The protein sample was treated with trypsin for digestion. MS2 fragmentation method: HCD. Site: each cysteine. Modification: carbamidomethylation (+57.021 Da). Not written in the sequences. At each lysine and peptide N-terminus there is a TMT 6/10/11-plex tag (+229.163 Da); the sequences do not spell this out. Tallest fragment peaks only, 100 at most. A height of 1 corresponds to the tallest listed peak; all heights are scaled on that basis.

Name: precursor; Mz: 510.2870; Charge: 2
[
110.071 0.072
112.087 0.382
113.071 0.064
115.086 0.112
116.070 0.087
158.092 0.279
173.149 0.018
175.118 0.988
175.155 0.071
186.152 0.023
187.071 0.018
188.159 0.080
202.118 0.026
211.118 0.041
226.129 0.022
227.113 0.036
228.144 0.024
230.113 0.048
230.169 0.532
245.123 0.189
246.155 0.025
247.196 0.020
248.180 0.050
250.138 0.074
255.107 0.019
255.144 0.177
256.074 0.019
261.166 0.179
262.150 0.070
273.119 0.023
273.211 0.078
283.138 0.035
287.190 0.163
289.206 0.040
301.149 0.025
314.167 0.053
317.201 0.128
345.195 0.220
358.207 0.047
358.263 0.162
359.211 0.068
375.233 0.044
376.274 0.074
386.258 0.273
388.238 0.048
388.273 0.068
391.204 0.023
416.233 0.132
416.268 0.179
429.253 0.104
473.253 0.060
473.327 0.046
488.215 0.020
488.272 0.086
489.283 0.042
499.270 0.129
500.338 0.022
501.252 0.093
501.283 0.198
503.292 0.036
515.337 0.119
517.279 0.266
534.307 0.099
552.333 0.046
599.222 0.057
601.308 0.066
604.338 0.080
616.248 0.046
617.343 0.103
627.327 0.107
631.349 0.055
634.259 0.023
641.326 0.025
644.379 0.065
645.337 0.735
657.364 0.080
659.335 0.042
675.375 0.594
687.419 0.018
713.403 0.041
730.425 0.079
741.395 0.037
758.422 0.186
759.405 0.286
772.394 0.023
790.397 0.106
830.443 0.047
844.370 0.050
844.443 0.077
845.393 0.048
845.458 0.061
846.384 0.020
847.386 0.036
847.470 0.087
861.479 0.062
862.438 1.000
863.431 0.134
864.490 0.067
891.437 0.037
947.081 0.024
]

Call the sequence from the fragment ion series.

The precursor, m/z 510.2870 with charge state 2+, has neutral mass 1018.559 Da.

The y series is read from the C-terminus and starts from water plus a proton (19.018):
y1 175.118: +156.100 = R
y2 262.150: +87.032 = S
y3 375.233: +113.083 = L/I
y4 503.292: +128.059 = Q
y5 604.338: +101.046 = T
y6 675.375: +71.037 = A
The gap from the last y ion to the whole peptide (MH+) is 344.19, which corresponds to D with the terminal +229.16

b series from the N-terminal end, starting value H+ (1.007):
b1 345.195: +344.188 = D with the terminal +229.16
b2 416.233: +71.038 = A
b3 517.279: +101.046 = T
b4 645.337: +128.058 = Q
b5 758.422: +113.085 = L/I
b6 845.458: +87.036 = S
Beyond the last b ion, up to the whole peptide (MH+, less water): 156.10 = R

The assignment is DATQISR, and calculation gives its mass as 1018.561 Da. The mass differences alone cannot distinguish L from I.

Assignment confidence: very high
Explained peaks:
112.09 imm(R-NH3)
158.09 y1-NH3
175.12 y1
202.12 TQ-CO internal
230.11 TQ internal
230.17 whole tag
245.12 y2-NH3
262.15 y2
283.14 ATQ-H2O internal
301.15 ATQ internal
317.20 a1
345.20 b1
358.21 y3-NH3
375.23 y3
388.24 a2
416.23 b2
489.28 a3
499.27 b3-H2O
501.28 p-H2O^2+
503.29 y4
517.28 b3
604.34 y5
617.34 a4
627.33 b4-H2O
645.34 b4
657.36 y6-H2O
675.38 y6
730.43 a5
741.40 b5-NH3
758.42 b5
845.46 b6